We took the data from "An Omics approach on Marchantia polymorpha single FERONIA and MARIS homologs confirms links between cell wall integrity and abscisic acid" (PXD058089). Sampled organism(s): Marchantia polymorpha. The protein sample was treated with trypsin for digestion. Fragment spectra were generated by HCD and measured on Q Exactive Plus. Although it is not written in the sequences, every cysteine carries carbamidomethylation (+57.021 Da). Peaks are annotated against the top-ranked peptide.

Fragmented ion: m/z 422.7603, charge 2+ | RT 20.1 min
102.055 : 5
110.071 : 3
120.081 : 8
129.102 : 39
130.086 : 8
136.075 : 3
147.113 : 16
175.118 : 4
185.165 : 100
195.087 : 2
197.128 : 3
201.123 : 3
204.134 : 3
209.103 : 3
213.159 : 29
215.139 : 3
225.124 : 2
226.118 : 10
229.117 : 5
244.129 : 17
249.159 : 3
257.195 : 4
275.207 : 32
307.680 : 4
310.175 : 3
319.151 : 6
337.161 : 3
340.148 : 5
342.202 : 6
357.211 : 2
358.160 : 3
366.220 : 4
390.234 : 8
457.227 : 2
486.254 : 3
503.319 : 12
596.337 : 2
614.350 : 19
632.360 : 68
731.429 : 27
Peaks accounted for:
  147.113 y_1 +K
  275.207 y_2 +K
  390.234 y_3 +D
  503.319 y_4 +L
  632.360 y_5 +E
  731.429 y_6 +V
  366.220 y_6^2
  213.159 b_2 +LV
  342.202 b_3 +E
  129.102 y_1-H2O
  130.086 y_1-NH3
  257.195 y_2-H2O
  614.350 y_5-H2O
  307.680 y_5-H2O^2
  357.211 y_6-H2O^2
  185.165 a_2
  201.123 int. VE-CO
  229.117 int. VE
  244.129 int. DK
  340.148 int. ELD-H2O
  358.160 int. ELD
  457.227 int. VELD
  486.254 int. ELDK
  102.055 imm(E)
Putative peptide: LVELDKK
Confidence: 0.99
Modified residues: none
Molecular formula: C38H69N9O12
Calculated monoisotopic mass: 843.5066 Da
Precursor mass error: -0.6 ppm
Backbone bonds with an ion: 6 of 6
Source protein: Glutamate decarboxylase (Mp_5g24130, A0AAF6BLQ4)
Residues: 544-550
Observed mass: 843.506 Da